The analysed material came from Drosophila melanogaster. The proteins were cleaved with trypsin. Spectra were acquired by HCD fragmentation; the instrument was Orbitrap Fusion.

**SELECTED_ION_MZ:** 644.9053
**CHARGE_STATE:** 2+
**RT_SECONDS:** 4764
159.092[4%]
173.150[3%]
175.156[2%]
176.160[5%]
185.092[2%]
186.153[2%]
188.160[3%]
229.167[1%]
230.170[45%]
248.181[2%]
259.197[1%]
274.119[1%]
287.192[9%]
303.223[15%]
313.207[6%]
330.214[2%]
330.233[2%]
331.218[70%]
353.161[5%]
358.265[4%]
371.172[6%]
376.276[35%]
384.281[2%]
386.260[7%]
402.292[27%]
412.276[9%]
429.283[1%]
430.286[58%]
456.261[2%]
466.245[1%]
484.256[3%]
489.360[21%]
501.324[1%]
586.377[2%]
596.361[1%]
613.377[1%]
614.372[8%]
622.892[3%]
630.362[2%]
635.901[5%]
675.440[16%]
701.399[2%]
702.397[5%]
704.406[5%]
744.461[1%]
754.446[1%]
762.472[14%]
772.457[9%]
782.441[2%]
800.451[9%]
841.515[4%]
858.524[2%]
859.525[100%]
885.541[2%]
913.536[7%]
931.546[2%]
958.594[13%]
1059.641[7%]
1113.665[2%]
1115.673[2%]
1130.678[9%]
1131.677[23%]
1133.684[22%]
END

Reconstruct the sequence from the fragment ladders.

For the precursor at m/z 644.9053 in charge state 2+, the neutral mass is 1287.796 Da.

y ions: C-terminus first, starting mass water plus a proton (19.018):
y1 376.276: +357.258 = K(+229.16)
y2 489.360: +113.084 = L/I
y3 675.440: +186.080 = W
y4 762.472: +87.032 = S
y5 859.525: +97.053 = P
y6 958.594: +99.069 = V
Subtracting the last y ion from MH+: 330.21 = T with the terminal +229.16

Reading the b ions from the N-terminus, with a proton (1.007) as the start:
b1 331.218: +330.211 = T with the terminal +229.16
b2 430.286: +99.068 = V
b4 614.372: +184.086 = a gap that fits P + S (order open)
b5 800.451: +186.079 = W
b6 913.536: +113.085 = L/I
From the last b ion to the whole peptide (MH+, less water): 357.26 = K(+229.16)

The assignment is (tmt)-TVPSWLK(tmt), and calculation gives its mass as 1287.796 Da. These steps cannot tell L from I.

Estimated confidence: 99%
Annotation: 159.092: W immonium; 185.092: PS internal; 230.170: whole tag; 274.119: SW internal; 303.223: a1; 331.218: b1; 353.161: PSW-H2O internal; 358.265: y1-H2O; 371.172: PSW internal; 376.276: y1; 402.292: a2; 412.276: b2-H2O; 430.286: b2; 484.256: PSWL internal; 489.360: y2; 586.377: a4; 596.361: b4-H2O; 614.372: b4; 635.901: parent-H2O++; 675.440: y3; 744.461: y4-H2O; 762.472: y4; 772.457: a5; 782.441: b5-H2O; 800.451: b5; 841.515: y5-H2O; 859.525: y5; 885.541: a6; 913.536: b6; 958.594: y6